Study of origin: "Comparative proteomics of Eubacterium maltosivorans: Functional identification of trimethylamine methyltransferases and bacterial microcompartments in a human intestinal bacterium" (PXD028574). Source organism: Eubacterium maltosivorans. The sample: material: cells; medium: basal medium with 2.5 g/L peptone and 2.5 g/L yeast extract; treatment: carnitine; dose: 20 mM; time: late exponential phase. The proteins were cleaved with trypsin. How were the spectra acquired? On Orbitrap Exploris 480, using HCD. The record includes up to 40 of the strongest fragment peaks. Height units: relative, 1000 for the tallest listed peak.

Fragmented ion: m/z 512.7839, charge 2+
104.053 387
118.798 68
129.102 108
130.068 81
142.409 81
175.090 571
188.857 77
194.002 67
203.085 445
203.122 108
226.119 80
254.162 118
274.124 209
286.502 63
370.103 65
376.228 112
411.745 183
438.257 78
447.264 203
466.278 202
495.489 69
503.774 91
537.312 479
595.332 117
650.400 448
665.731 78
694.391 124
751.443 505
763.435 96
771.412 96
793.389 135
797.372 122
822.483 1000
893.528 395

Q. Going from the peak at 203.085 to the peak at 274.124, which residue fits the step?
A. The distance between the peaks is 71.039, which fits the residue mass of alanine (A), 71.037.

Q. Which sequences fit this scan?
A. MAATLAYRK (99%)

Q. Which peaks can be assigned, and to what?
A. Imm-M at 104.053; y(1)-H2O at 129.102; a(2) at 175.090; b(2) at 203.085; b(3) at 274.124; y(6)²⁺ at 376.228; y(7)²⁺ at 411.745; y(8)-H2O²⁺ at 438.257; y(8)²⁺ at 447.264; y(3) at 466.278; precursor-H2O²⁺ at 503.774; y(4) at 537.312; y(5) at 650.400; y(6) at 751.443; y(7) at 822.483; y(8) at 893.528

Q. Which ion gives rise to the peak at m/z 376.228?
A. The m/z 376.228 peak is y(6)²⁺, meaning the last 6 residues (TLAYRK), charge 2+.